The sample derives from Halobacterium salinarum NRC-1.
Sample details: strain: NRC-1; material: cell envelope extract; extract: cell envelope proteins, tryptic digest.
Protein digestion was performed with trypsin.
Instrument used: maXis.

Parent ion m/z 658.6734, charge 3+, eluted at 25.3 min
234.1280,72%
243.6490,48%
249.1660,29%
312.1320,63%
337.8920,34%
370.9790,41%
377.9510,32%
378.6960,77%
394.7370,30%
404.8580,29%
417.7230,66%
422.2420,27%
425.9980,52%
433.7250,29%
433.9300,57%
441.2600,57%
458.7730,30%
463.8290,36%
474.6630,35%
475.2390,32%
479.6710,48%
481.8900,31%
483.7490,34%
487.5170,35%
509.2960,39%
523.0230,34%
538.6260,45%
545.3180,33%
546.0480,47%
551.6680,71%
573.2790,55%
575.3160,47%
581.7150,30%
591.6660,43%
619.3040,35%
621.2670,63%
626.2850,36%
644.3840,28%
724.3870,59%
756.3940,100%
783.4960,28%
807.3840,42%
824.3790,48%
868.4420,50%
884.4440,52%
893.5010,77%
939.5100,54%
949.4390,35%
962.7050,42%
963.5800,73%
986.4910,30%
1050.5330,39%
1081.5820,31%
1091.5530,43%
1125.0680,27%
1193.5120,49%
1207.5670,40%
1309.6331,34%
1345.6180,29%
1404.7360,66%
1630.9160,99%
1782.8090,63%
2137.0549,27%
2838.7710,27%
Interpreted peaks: {"y6": 756.3940, "y6^2": 378.6960, "y7 +Q": 884.4440, "y7-18^2": 433.7250, "y9-17": 1081.5820}
Interpretation: (-17.03)-QAAGAFIAYLTQPDQQLR [about even, 60%]
Precursor neutral mass: 1972.998 Da